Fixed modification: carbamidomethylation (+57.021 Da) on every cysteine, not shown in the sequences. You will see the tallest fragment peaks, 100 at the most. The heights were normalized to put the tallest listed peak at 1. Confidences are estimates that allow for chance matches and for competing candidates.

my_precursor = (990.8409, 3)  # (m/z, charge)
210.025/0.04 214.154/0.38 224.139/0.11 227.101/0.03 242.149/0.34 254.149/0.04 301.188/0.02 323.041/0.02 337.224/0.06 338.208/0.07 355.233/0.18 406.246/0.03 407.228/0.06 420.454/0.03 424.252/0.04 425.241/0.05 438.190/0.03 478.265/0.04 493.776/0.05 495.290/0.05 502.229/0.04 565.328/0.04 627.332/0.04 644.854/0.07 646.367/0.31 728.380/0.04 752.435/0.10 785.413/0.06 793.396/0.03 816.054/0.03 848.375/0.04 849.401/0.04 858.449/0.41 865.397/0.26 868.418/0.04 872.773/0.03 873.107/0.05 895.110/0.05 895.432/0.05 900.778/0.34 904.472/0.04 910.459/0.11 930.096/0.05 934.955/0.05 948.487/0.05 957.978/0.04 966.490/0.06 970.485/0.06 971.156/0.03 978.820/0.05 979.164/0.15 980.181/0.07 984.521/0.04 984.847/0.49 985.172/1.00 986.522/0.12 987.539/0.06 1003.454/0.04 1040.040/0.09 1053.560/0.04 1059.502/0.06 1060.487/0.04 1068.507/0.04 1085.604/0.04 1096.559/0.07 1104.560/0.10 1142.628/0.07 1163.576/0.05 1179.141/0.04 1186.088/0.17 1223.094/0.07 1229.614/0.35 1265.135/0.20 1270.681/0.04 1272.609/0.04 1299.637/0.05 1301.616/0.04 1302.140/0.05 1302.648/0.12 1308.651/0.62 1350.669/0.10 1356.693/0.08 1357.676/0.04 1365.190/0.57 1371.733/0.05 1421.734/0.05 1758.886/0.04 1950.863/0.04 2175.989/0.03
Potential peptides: {"QLLSASYEFQREFTQGVKPDWTIAR": "near certain, 99%"}
Elemental formula: C135H204N36O40
Mass error: -0.9 ppm
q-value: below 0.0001
Measured neutral mass: 2969.501 Da
Residues whose order the peaks leave open: Q10-F13, P19-D20, W21-R25
Explained peaks:
mz,ion
646.367,y5
858.449,y7
493.776,y8(2+)
1085.604,y9
1142.628,y10
1270.681,y11
1371.733,y12
966.490,y16(2+)
1040.040,y17(2+)
1104.560,y18(2+)
1186.088,y19(2+)
1229.614,y20(2+)
1265.135,y21(2+)
1308.651,y22(2+)
1365.190,y23(2+)
910.459,y23(3+)
1421.734,y24(2+)
242.149,b2
355.233,b3
627.332,y11-NH3(2+)
957.978,y16-NH3(2+)
1299.637,y22-H2O(2+)
1356.693,y23-NH3(2+)
224.139,b2-H2O
337.224,b3-H2O
338.208,b3-NH3
424.252,b4-H2O
425.241,b4-NH3
495.290,b5-H2O
934.955,b16-NH3(2+)
1096.559,b19-H2O(2+)
214.154,a2
984.847,parent-H2O(3+)
985.172,parent-NH3(3+)

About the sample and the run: The study covers Homo sapiens and Mus musculus. The digestion used trypsin. Data acquired on Q Exactive.